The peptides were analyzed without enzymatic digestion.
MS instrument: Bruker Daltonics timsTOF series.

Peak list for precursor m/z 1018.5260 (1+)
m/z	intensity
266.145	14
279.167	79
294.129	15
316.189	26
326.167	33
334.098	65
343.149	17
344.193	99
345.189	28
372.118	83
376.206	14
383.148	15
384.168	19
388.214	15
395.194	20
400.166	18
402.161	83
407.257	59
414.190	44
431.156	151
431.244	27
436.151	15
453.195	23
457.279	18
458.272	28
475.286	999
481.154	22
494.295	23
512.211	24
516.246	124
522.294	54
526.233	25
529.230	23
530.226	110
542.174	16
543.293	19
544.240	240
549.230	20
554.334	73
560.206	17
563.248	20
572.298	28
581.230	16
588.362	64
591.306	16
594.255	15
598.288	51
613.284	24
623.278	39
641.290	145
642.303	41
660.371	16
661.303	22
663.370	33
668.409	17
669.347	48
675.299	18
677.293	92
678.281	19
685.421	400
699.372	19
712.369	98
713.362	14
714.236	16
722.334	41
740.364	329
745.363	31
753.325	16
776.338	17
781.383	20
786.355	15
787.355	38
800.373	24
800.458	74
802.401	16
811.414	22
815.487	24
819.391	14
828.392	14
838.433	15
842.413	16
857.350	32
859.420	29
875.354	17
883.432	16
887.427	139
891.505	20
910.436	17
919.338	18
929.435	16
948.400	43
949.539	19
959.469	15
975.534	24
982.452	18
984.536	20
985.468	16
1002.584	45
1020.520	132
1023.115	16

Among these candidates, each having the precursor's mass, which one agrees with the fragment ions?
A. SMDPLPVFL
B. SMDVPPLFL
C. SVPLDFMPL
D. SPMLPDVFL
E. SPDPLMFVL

Candidate A.

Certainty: confident, 99%
Peak annotations:
  279.17 y2
  475.29 y4
  588.36 y5
  685.42 y6
  800.46 y7
  334.10 b3
  431.16 b4
  544.24 b5
  641.29 b6
  740.36 b7
  887.43 b8
  457.28 y4-H2O
  526.23 b5-H2O
  623.28 b6-H2O
  722.33 b7-H2O
  516.25 a5
  712.37 a7
  859.42 a8
  326.17 int DPL
  344.19 int PVF
  407.26 int PLPV
  554.33 int PLPVF
  642.30 b6 isotope
  713.36 a7 isotope